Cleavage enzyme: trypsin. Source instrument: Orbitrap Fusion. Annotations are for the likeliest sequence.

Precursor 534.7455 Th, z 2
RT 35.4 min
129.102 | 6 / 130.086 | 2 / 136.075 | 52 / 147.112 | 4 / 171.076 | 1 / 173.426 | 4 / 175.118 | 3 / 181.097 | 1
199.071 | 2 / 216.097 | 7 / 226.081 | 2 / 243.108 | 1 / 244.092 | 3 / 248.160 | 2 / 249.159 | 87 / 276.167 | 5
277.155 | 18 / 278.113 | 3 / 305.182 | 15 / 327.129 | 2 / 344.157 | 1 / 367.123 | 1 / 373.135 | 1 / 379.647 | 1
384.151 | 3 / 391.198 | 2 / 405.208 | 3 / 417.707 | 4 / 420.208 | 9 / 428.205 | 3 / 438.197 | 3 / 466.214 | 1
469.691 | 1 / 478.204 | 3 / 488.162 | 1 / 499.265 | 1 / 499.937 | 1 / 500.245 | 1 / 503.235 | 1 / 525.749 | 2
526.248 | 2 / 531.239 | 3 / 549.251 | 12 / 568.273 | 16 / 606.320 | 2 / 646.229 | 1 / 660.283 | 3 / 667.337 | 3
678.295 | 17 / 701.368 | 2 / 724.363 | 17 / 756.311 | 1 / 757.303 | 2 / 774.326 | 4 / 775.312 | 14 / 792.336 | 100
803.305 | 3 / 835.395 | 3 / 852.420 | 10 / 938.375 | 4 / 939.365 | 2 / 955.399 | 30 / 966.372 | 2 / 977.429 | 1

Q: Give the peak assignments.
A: [(129.10, "y1-H2O"), (130.09, "y1-NH3"), (136.08, "imm(Y)"), (147.11, "y1"), (226.08, "internal-NE-H2O"), (244.09, "internal-NE"), (248.16, "y2"), (249.16, "a2"), (277.16, "b2"), (278.11, "internal-YN"), (305.18, "y3"), (373.14, "internal-NEE"), (391.20, "b3"), (420.21, "y4"), (469.69, "y8-NH3²⁺"), (478.20, "y8²⁺"), (488.16, "internal-NEED"), (531.24, "y5-H2O"), (549.25, "y5"), (660.28, "y6-H2O"), (678.30, "y6"), (774.33, "y7-H2O"), (775.31, "y7-NH3"), (792.34, "y7"), (938.38, "y8-NH3"), (955.40, "y8")]

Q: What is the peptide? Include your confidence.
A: LYNEEDGTK [secure, 99%]
Further peaks fit a co-eluting peptide: TNQGVYETR, charge 2, m/z 534.26; its peaks: y1 175.12, b2 216.10, y2 276.17, b3 344.16, y3 405.21, b5 500.25, y4 568.27, y5 667.34, y6 724.36, y7 852.42